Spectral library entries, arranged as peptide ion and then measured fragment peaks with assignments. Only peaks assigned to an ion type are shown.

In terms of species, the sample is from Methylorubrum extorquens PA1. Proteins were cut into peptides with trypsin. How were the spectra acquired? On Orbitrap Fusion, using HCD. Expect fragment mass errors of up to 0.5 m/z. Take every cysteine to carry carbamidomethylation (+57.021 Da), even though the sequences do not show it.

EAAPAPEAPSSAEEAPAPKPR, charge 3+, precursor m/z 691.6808
817.8 = 100 [y16++],
545.5 = 81 [y16+++],
669.2 = 54 [y13++ or b14++],
665.4 = 28 [y6],
704.5 = 25 [y14++],
901.8 = 23 [y18++ or b19++],
601.5 = 23 [y18+++],
333.3 = 14 [y6++],
666.5 = 12 [y6 isotope],
853.2 = 10 [y17++],
625.3 = 10 [y19+++],
497.4 = 9 [y4],
705.2 = 9 [b15++],
173.1 = 9 [a2],
201.1 = 9 [b2],
272.1 = 9 [b3 or y2],
368.8 = 8 [y7++],
736.5 = 7 [y7],
769.3 = 7 [y15++],
569.1 = 7 [y17+++]
Confidence: 0.99